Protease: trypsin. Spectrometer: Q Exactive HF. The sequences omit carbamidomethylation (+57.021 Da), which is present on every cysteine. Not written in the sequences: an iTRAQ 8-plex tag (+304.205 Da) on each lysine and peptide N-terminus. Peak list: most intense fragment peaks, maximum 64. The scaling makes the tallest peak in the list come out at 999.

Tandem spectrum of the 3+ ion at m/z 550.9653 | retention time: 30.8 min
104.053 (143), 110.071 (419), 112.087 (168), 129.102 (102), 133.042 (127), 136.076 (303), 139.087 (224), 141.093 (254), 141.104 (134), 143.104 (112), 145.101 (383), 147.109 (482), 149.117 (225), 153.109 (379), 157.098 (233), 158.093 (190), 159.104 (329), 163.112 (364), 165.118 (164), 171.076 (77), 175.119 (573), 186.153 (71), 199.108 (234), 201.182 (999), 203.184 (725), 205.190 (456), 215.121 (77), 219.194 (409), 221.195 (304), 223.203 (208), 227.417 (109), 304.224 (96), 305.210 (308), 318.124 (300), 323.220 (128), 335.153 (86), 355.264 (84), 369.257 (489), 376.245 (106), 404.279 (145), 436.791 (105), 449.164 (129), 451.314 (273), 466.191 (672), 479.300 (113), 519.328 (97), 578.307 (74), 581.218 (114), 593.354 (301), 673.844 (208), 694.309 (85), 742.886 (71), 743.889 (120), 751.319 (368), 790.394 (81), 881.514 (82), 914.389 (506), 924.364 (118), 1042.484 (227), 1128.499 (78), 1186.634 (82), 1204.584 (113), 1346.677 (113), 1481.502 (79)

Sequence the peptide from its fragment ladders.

Precursor: m/z 550.9653; charge: 3+; neutral mass: 1649.874 Da.

The y series is read from the C-terminus and starts from water plus a proton (19.018):
y1 175.119: +156.101 = R
y2 335.153: +160.034 = C(+57.02)
y3 466.191: +131.038 = M
y4 581.218: +115.027 = possibly D
y5 694.309: +113.091 = L/I
y6 751.319: +57.010 = G
y7 914.389: +163.070 = Y
Gap between the last y ion and the whole peptide (MH+): 736.49 = K(+304.21) with the terminal +304.21

These steps get as far as KYGL<115.027>MCR, leaving the gaps open. L = Leu or Ile.

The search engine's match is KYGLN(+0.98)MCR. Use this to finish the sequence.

Gap 115.027 -> N(+0.98) (115.027)
The whole peptide comes to 1649.884 Da, against 1649.874 measured.

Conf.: 99%
Explained peaks:
- 104.05: imm M
- 112.09: imm R-NH3
- 133.04: imm C(cam)
- 136.08: imm Y
- 158.09: y1-NH3
- 175.12: y1
- 318.12: y2-NH3
- 335.15: y2
- 369.26: b1 2+
- 449.16: y3-NH3
- 466.19: y3
- 479.30: b3 2+
- 581.22: y4
- 593.35: b5 2+
- 694.31: y5
- 751.32: y6
- 914.39: y7